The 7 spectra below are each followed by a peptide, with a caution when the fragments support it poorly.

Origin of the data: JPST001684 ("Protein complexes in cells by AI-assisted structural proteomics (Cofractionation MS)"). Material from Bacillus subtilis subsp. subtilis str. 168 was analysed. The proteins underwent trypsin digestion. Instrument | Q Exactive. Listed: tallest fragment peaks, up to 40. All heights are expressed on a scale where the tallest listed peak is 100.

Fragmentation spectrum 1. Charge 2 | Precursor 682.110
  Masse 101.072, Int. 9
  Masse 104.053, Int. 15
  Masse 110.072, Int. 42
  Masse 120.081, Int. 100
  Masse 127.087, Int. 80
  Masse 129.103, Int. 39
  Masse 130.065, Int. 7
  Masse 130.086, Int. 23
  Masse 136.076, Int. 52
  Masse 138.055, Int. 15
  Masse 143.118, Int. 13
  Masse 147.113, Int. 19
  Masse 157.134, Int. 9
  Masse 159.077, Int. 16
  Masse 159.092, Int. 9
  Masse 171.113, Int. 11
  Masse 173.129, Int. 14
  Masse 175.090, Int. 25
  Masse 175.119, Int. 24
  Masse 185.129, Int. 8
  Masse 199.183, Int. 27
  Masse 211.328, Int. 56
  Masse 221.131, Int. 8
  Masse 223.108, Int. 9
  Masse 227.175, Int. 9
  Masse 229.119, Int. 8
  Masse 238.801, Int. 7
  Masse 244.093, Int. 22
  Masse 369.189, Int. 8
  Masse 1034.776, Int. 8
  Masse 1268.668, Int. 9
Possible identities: no reliable match

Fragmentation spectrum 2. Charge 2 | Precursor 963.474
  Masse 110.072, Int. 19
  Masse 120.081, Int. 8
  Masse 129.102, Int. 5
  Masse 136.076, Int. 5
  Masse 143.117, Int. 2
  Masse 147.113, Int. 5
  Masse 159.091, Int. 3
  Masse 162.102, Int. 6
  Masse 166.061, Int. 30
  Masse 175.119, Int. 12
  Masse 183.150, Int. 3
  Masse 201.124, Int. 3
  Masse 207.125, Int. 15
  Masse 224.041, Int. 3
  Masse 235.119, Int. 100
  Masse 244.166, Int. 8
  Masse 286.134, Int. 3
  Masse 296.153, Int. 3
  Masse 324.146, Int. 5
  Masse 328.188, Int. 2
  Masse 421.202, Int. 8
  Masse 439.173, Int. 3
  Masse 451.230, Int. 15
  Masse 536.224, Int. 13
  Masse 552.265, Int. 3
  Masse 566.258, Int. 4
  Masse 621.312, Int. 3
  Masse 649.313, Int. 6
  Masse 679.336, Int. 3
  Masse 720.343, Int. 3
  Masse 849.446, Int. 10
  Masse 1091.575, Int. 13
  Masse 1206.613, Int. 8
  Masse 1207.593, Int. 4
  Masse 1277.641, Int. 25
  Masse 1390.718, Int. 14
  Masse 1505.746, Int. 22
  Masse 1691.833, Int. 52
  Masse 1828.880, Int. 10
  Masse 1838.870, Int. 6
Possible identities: unknown

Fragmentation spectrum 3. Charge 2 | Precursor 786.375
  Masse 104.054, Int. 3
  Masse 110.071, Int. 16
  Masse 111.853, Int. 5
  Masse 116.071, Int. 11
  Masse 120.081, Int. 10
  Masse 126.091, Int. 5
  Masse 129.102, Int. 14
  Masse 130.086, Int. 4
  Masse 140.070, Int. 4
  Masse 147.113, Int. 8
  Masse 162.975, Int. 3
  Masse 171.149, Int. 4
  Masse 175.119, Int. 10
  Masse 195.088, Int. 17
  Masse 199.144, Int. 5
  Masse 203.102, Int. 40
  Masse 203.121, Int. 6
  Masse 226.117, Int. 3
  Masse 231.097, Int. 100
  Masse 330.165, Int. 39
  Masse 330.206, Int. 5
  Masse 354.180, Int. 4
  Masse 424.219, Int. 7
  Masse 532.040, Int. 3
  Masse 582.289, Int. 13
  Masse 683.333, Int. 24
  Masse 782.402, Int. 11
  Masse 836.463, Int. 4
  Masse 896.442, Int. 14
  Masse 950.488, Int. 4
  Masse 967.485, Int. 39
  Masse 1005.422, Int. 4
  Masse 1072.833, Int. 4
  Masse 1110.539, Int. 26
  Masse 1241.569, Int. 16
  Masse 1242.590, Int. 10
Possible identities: no peptide assigned

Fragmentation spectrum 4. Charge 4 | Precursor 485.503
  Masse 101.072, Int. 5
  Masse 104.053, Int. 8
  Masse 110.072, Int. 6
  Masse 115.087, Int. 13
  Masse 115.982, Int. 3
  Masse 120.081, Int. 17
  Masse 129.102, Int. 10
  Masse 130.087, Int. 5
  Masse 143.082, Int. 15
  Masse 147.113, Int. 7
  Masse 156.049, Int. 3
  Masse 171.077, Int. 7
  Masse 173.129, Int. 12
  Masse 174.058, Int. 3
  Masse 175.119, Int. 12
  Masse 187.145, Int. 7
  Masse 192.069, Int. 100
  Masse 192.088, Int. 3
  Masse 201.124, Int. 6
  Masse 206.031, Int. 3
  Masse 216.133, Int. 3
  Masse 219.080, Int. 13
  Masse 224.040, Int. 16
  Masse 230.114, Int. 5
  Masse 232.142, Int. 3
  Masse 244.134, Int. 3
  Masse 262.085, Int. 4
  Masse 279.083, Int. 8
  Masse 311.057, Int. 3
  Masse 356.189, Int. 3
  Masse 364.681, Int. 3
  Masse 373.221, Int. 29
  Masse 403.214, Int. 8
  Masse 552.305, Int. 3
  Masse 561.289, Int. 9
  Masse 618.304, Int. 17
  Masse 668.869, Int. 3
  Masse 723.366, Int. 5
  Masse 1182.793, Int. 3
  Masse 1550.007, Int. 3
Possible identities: unassigned

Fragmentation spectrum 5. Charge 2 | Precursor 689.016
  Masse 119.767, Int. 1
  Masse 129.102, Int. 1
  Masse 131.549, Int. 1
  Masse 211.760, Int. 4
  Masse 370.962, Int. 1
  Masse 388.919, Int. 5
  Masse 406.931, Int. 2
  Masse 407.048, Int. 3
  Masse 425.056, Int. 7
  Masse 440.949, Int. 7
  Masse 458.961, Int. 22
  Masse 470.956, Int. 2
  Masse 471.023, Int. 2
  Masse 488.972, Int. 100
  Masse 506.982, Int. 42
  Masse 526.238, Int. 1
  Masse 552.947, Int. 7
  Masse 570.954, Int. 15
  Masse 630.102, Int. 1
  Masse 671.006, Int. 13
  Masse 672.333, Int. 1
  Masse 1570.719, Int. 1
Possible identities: none found

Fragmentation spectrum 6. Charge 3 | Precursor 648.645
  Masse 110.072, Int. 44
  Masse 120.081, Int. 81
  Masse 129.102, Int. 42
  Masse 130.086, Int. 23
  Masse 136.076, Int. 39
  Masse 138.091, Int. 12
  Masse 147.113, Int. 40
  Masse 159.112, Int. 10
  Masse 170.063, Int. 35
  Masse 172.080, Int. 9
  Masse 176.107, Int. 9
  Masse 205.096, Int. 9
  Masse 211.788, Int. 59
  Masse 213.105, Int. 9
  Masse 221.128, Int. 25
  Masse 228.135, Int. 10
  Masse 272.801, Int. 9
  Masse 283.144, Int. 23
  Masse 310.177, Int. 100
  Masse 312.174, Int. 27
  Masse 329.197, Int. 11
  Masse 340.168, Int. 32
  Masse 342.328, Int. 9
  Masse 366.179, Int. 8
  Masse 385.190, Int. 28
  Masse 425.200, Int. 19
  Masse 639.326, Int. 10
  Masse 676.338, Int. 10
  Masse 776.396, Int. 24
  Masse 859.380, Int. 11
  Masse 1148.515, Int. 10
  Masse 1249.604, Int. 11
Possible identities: none found

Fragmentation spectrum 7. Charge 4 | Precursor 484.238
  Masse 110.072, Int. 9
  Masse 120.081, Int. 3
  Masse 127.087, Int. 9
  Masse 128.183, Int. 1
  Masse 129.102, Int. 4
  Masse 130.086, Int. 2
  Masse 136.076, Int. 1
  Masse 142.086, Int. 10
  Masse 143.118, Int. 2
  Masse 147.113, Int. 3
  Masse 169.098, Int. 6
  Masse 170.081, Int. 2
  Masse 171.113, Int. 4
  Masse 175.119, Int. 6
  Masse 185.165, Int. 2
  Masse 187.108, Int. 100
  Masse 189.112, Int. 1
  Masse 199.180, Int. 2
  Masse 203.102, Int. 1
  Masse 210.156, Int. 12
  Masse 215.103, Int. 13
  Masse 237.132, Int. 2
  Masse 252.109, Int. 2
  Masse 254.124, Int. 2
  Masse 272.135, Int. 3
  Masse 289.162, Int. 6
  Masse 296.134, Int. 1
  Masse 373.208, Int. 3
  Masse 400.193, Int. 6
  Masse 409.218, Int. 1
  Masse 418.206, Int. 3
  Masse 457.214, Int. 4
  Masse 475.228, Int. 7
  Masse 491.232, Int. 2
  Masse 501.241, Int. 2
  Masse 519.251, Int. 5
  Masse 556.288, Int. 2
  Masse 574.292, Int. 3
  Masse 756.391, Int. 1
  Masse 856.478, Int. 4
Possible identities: {"TASLAMFQFIEGWYNR": "45%"}
Peak annotations:
120.081,imm(F)
136.076,imm(Y)
175.119,y1
272.135,y2-NH3
289.162,y2
373.208,b4